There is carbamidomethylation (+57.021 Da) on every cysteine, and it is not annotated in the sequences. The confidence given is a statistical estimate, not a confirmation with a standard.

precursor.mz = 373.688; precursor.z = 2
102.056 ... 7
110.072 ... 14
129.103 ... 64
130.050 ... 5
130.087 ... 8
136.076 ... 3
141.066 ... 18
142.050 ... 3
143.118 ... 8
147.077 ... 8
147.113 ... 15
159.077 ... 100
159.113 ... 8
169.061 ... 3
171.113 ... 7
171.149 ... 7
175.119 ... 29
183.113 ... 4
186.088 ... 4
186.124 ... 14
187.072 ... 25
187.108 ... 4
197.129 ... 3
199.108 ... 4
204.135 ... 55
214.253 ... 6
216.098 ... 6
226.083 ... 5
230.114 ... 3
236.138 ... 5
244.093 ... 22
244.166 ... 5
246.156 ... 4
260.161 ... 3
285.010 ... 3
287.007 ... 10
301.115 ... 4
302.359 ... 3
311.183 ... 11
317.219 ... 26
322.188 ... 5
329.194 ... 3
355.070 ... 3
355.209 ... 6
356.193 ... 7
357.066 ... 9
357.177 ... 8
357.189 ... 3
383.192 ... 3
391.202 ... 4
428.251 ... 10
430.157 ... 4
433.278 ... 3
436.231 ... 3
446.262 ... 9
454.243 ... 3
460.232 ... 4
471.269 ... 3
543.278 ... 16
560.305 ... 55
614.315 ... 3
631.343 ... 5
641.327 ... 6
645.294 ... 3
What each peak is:
imm. E 102.06
y1-H2O+ 129.10
y1-NH3+ 130.09
internal IG-CO 143.12
y1+ 147.11
a2+ 159.08
b2-H2O+ 169.06
internal IG 171.11
internal AN 186.09
y2-H2O+ 186.12
b2+ 187.07
y2-NH3+ 187.11
y2+ 204.14
internal NE-CO 216.10
internal NE-H2O 226.08
internal NE 244.09
b3+ 301.12
y3+ 317.22
internal NEI 357.18
y4-H2O+ 428.25
b4+ 430.16
y4+ 446.26
y5-NH3+ 543.28
y5+ 560.31
y6-NH3+ 614.32
y6+ 631.34
Candidates: {"DANEIGK": "99%"}
Share of listed intensity explained: 68%; Bond coverage: 6 of 6; Termini: one end was not made by the enzyme

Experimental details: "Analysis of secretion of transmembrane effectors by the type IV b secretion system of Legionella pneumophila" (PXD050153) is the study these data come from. Sampled organism(s): Legionella pneumophila. Sucrose gradient membrane fractionation into 12 fractions, optional 8 M urea extraction, SDS-PAGE, in-gel trypsin/chymotrypsin digestion; Easy-nLC 1200 reversed phase 57 or 87 min gradient, Q Exactive HF data-dependent HCD. The protease here was trypsin. Fragmentation type: HCD.